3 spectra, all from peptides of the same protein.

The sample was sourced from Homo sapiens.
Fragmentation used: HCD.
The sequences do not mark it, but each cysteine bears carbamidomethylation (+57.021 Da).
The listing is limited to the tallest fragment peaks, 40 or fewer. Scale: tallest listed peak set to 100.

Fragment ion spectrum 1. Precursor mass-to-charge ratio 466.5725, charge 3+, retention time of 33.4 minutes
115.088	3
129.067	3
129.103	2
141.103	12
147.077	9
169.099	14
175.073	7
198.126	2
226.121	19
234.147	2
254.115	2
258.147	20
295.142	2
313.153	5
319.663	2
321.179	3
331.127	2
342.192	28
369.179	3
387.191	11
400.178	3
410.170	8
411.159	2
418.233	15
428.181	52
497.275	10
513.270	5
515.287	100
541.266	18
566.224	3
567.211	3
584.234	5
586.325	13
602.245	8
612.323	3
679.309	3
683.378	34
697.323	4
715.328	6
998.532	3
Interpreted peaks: 234.15 [y2 +SK]; 321.18 [y3 +S]; 418.23 [y4 +P]; 515.29 [y5 +P]; 258.15 [y5++]; 586.33 [y6 +A]; 683.38 [y7 +P]; 342.19 [y7++]; 998.53 [y10 +SDI]; 612.32 [y12++ +PQ]; 175.07 [b2 +SS]; 602.25 [b6]; 715.33 [b7 +I]; 129.10 [y1-H2O]; 497.28 [y5-H2O]; 254.12 [b3-H2O]; 584.23 [b6-H2O]; 697.32 [b7-H2O]; 147.08 [a2]; 141.10 [internal PA-CO]; 169.10 [internal PA]; 198.13 [internal PQ-CO]; 226.12 [internal PQ]; 295.14 [internal SPQ-H2O]; 313.15 [internal SPQ]; 331.13 [internal QSD]; 369.18 [internal PPSS]; 428.18 [internal PQSD]; 541.27 [internal PQSDI]
Ranking: {"SSPQSDIPAPPSSK": "99%"}

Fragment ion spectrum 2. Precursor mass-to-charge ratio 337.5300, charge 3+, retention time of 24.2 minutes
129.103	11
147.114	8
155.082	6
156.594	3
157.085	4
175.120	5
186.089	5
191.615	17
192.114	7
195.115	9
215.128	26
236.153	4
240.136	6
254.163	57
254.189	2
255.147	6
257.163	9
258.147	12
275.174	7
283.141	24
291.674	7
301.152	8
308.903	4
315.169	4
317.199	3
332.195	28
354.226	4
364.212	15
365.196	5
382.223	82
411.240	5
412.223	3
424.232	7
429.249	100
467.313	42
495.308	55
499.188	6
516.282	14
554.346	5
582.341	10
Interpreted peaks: 147.11 [y1 +K]; 275.17 [y2 +Q]; 332.20 [y3 +G]; 429.25 [y4 +P]; 215.13 [y4++]; 516.28 [y5 +S]; 254.16 [b2 +RP]; 382.22 [b3 +Q]; 191.62 [b3++]; 495.31 [b4 +L]; 582.34 [b5 +S]; 291.67 [b5++]; 129.10 [y1-H2O]; 257.16 [y2-H2O]; 258.15 [y2-NH3]; 315.17 [y3-NH3]; 411.24 [y4-H2O]; 412.22 [y4-NH3]; 236.15 [b2-H2O]; 364.21 [b3-H2O]; 365.20 [b3-NH3]; 424.23 [b8-NH3++]; 354.23 [a3]; 467.31 [a4]; 554.35 [a5]; 155.08 [internal PG]; 186.09 [internal GQ]; 283.14 [internal PGQ]
Ranking: {"RPQLSPGQK": "90%"}

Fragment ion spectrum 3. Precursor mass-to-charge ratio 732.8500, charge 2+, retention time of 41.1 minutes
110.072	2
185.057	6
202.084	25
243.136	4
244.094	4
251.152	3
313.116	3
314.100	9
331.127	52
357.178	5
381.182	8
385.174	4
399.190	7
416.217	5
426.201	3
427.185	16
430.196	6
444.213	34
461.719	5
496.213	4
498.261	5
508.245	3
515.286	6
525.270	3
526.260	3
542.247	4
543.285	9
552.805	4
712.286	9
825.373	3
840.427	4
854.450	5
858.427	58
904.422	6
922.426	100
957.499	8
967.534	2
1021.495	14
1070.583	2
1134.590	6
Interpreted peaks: 381.18 [y3 +SM[Oxidation]K]; 496.21 [y4 +D]; 712.29 [y6 +SE]; 825.37 [y7 +L]; 922.43 [y8 +P]; 461.72 [y8++]; 1021.50 [y9 +V]; 1134.59 [y10 +L]; 202.08 [b2 +SN]; 331.13 [b3 +E]; 444.21 [b4 +L]; 543.29 [b5 +V]; 858.43 [y8-CH4SO]; 904.42 [y8-H2O]; 957.50 [y9-CH4SO]; 1070.58 [y10-CH4SO]; 185.06 [b2-NH3]; 313.12 [b3-H2O]; 314.10 [b3-NH3]; 426.20 [b4-H2O]; 427.19 [b4-NH3]; 525.27 [b5-H2O]; 526.26 [b5-NH3]; 416.22 [a4]; 515.29 [a5]; 243.14 [internal EL]; 244.09 [internal NE]; 357.18 [internal NEL]; 542.25 [internal PLSED]
Ranking: {"SNELVPLSEDSM[Oxidation]K": "90%"}

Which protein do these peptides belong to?
Neutrophil cytosol factor 2 (NCF2, P19878).

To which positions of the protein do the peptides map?
SSPQSDIPAPPSSK (311-324), RPQLSPGQK (328-336), SNELVPLSEDSMK (399-411).

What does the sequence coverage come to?
36 of its 526 residues (7%).